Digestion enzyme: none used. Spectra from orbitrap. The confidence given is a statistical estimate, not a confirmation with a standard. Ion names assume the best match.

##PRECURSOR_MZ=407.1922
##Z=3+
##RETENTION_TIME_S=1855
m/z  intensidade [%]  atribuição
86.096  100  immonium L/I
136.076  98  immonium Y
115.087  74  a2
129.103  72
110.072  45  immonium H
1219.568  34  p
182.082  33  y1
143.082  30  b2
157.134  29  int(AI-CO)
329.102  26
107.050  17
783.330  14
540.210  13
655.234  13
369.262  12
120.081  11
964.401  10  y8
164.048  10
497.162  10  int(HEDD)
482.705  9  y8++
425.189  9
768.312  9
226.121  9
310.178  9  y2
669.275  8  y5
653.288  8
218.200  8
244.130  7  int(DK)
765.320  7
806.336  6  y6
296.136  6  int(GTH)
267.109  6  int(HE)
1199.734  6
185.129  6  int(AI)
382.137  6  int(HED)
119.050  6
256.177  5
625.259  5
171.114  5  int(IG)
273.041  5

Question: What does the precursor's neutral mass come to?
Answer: That works out to 1218.555 Da: (m/z − 1.00728) × 3.

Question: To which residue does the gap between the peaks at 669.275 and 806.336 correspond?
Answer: A difference of 137.061 is observed; it matches histidine (H), residue mass 137.059.

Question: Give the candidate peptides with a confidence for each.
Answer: AAIGTHEDDKY, firm, 99%

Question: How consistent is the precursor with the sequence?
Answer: Calc. m/z 407.1912, error +2.5 ppm.

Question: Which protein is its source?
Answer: Inosine-5'-monophosphate dehydrogenase 2 (IMPDH2, P12268), residues 248 to 258.

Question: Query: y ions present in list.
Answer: y1, y2, y5, y6 and y8.

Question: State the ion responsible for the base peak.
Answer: mz=86.096; ion=immonium L/I; description=the immonium ion of leucine or isoleucine